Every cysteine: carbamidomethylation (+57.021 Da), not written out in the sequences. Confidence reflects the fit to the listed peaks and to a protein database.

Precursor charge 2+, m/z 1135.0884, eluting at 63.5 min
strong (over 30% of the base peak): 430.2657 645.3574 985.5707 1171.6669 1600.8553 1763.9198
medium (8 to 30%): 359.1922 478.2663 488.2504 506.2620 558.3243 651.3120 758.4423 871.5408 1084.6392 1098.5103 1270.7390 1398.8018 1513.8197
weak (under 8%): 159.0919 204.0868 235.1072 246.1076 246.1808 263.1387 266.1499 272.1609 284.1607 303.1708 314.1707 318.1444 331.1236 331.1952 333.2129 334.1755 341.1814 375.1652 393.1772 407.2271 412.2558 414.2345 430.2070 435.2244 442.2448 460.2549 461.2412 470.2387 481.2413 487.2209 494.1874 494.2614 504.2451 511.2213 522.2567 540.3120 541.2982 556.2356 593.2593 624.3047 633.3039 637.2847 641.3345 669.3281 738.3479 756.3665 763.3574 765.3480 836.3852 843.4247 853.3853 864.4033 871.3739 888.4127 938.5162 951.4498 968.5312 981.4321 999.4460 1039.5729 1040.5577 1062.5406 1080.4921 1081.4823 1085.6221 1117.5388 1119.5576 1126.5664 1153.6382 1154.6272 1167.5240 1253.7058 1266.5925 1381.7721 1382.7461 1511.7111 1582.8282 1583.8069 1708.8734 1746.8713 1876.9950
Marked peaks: 246.1808 (y2); 333.2129 (y3); 430.2657 (y4); 558.3243 (y5); 645.3574 (y6); 758.4423 (y7); 985.5707 (y9); 1084.6392 (y10); 1171.6669 (y11); 1270.7390 (y12); 1398.8018 (y13); 1513.8197 (y14); 1600.8553 (y15); 1763.9198 (y16); 1876.9950 (y17); 235.1072 (b2); 393.1772 (b4); 506.2620 (b5); 669.3281 (b6); 756.3665 (b7); 871.3739 (b8); 999.4460 (b9); 1098.5103 (b10); 412.2558 (y4-H2O); 540.3120 (y5-H2O); 541.2982 (y5-NH3); 968.5312 (y9-NH3); 1154.6272 (y11-NH3); 1253.7058 (y12-NH3); 1381.7721 (y13-NH3); 1582.8282 (y15-H2O); 1746.8713 (y16-NH3); 318.1444 (b3-H2O); 375.1652 (b4-H2O); 488.2504 (b5-H2O); 651.3120 (b6-H2O); 738.3479 (b7-H2O); 981.4321 (b9-H2O); 1080.4921 (b10-H2O); 1081.4823 (b10-NH3); 1167.5240 (b11-H2O); 1266.5925 (b12-H2O); 478.2663 (a5); 641.3345 (a6); 1126.5664 (p-NH3 2+); 246.1076 (STG internal); 266.1499 (PSV-H2O internal); 272.1609 (TGL internal); 284.1607 (PSV internal); 331.1236 (SDQ internal); 334.1755 (GLY internal); 359.1922 (STGL internal); 414.2345 (QVSV internal); 435.2244 (TGLY internal); 494.1874 (YSDQ internal)
Leading candidate: FSTGLYSDQVSVNLISQPSVK
ID confidence: firm, 99%
Molecular formula: C101H161N25O34 | Monoisotopic mass: 2268.1638 Da | Mass error: -0.7 ppm | Species: Psylliodes chrysocephalus | Residues the ladder does not order: F1-S2, T3-G4, N13-L14, V20-K21

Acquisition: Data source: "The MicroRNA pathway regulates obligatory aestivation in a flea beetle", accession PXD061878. Biological source: Psylliodes chrysocephalus. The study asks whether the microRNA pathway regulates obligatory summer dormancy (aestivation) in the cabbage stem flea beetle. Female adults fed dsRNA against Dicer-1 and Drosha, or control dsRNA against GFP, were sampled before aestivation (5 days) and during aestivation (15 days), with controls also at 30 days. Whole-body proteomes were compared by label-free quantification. Conditions of this sample: material: whole body, adult females (pool of 4). The protein sample was treated with trypsin for digestion. Peptides were fragmented with HCD and the spectra were recorded on Q Exactive.